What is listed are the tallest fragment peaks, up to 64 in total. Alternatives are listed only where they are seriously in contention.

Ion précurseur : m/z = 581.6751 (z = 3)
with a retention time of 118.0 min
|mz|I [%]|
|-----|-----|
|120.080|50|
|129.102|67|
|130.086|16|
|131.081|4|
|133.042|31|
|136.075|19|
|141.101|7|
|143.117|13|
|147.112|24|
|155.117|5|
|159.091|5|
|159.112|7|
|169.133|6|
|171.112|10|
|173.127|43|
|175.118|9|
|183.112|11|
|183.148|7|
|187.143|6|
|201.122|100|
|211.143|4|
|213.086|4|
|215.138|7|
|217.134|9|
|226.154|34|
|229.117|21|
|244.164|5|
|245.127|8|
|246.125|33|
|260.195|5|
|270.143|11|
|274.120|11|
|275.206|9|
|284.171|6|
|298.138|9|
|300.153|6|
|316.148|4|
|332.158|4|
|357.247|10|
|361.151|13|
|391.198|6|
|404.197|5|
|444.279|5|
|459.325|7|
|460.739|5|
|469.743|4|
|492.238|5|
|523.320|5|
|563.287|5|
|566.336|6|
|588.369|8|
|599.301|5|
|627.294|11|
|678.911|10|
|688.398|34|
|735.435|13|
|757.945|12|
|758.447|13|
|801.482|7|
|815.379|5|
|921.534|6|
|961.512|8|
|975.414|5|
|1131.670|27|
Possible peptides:
* DLSAPKPLSVFEALKK (confident)
PTMs: none
Chemical formula: C81H135N19O23
Monoisotopic mass: 1741.9978 Da
Precursor error: +3.2 ppm
Cleavages seen: 10 of 15
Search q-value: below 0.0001
Source protein: Desmoplakin b (LOC115591463, A0A671W225)
Taxon: Sparus aurata
Precursor neutral mass: 1742.003 Da
Fragment ions:
imm(F) 120.080
y1-H2O+ 129.102
y1-NH3+ 130.086
y1+ 147.112
a2+ 201.122
b2+ 229.117
y2+ 275.206
b3-H2O+ 298.138
b3+ 316.148
y4+ 459.325
PKPLS internal 523.320
y10++ 566.336
y5+ 588.369
y12++ 678.911
y6+ 735.435
y14++ 757.945
y14++ 13C 758.447
y8+ 921.534
y10+ 1131.670
Another precursor seems to contribute: SLC[Carbamidomethyl]IPFSPLK [z=2] - y2+ 260.195, y3+ 357.247, b3+ 361.151, y4+ 444.279, y6+ 688.398, y7+ 801.482, y8+ 961.512

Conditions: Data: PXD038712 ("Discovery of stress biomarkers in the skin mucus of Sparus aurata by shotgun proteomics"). Material from Sparus aurata was analysed. Conditions of this sample: material: skin mucus; treatment: hypoxia. Proteolytic enzyme: trypsin. Analysis was carried out on Q Exactive.